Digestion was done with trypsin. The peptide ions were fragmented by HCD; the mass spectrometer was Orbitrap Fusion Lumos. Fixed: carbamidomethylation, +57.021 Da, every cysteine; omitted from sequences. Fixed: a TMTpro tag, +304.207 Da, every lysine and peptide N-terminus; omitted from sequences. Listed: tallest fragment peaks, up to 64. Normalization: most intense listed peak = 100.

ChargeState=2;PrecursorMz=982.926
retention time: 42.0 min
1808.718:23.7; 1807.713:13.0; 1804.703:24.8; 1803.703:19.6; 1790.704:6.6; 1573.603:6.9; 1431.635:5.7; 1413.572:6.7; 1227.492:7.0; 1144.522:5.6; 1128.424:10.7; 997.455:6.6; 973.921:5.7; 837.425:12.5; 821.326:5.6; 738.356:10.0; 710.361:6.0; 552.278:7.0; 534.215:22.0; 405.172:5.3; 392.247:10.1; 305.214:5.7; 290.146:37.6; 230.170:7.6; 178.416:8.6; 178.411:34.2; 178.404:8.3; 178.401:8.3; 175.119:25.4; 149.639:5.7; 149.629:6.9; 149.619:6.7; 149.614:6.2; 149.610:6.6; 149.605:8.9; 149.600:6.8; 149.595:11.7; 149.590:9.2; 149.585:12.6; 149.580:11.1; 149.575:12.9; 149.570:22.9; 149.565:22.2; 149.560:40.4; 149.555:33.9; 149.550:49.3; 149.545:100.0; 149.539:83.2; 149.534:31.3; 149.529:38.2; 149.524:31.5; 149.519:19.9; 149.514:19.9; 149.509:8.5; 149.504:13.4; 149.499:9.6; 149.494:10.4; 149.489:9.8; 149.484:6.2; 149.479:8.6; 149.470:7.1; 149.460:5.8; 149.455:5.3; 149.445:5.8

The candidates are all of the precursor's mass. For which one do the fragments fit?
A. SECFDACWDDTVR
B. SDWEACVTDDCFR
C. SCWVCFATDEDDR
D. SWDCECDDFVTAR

C fits best.

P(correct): 99%
Peak labels:
y1: 175.12
y2: 290.15
y3: 405.17
y4: 534.22
y7: 821.33
y9: 1128.42
y10: 1227.49
y11: 1413.57
y12: 1573.60
b1: 392.25
b2: 552.28
b3: 738.36
b4: 837.43
b5: 997.46
b6: 1144.52
b9: 1431.64
a3: 710.36
p-18(2+): 973.92
cleaved tag: 305.21